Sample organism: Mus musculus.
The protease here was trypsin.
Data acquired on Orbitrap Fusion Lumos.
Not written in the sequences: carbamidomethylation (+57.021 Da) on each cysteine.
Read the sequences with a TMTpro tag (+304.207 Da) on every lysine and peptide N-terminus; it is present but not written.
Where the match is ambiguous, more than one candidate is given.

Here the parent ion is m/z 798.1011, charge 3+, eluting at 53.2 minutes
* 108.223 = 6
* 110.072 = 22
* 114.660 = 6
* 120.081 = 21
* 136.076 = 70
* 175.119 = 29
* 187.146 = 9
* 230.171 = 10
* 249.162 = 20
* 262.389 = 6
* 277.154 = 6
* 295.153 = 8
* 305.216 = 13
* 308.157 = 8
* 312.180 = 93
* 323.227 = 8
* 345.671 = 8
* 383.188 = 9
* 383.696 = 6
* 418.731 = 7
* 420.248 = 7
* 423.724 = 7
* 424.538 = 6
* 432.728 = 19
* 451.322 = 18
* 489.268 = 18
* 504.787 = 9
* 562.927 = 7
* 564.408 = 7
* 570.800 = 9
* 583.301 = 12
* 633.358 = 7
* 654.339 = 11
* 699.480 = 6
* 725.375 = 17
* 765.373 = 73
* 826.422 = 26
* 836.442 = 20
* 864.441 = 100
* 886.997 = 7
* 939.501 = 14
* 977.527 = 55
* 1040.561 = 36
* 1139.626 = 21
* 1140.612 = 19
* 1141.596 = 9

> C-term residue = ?
Arginine, i.e. R.

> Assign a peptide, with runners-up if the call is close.
DGSSGGVIYLVTITAAGVDHR
Certainty: 99%

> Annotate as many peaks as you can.
864.441 [b7], 312.180 [y2], 765.373 [b6], 136.076 [imm Y], 977.527 [b8], 1040.561 [y10], 175.119 [y1], 826.422 [y8], 110.072 [imm H], 1139.626 [y11], 725.375 [y7], 939.501 [y9], 305.216 [cleaved tag], 583.301 [y5], 654.339 [y6], 295.153 [y2-17], 420.248 [b1]